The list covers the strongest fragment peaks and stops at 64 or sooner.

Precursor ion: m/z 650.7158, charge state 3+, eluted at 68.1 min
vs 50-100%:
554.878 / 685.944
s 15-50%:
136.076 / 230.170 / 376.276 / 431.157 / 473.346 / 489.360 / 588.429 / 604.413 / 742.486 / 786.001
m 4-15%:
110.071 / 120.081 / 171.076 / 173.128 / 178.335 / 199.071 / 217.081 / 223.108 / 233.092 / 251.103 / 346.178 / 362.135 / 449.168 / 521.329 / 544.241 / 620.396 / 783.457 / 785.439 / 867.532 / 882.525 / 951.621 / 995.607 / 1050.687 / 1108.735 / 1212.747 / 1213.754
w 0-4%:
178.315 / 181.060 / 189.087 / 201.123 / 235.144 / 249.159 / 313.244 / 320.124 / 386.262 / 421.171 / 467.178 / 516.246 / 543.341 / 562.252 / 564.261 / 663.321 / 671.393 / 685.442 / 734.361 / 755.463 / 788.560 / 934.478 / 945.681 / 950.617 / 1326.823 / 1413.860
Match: ESYSIYVYK(tmt)VLK(tmt)
Confidence in the match: 99%
Mods: a TMT 6/10/11-plex tag on K9 and a TMT 6/10/11-plex tag on K12 | Theoretical neutral mass: 1949.1279 Da | Precursor mass error: -1.2 ppm | Intensity explained: 75% | Backbone bonds with an ion: 10 of 11 | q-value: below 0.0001 | Observed mass: 1949.126 Da
Fragment assignments: 136.076 [Y immonium], 173.128 [SI-CO internal], 189.087 [a2], 199.071 [b2-H2O], 201.123 [SI internal], 217.081 [b2], 223.108 [SY-CO internal], 230.170 [cleaved tag], 233.092 [SY-H2O internal], 251.103 [SY internal], 362.135 [b3-H2O], 376.276 [y1], 449.168 [b4-H2O], 467.178 [b4], 473.346 [y4++], 489.360 [y2], 521.329 [YK(tmt) internal], 554.878 [y5++], 562.252 [b5-H2O], 588.429 [y3], 604.413 [y6++], 620.396 [VYK(tmt) internal], 685.944 [y7++], 742.486 [y8++], 783.457 [YVYK(tmt) internal], 786.001 [y9++], 867.532 [y10++], 945.681 [y4]

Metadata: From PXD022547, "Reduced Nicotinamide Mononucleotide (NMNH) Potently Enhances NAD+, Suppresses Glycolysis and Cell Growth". This sample is of Homo sapiens origin. The sample: material: cultured cells. Digestion was done with trypsin. Precursors were fragmented using HCD; instrument: Orbitrap Fusion Lumos.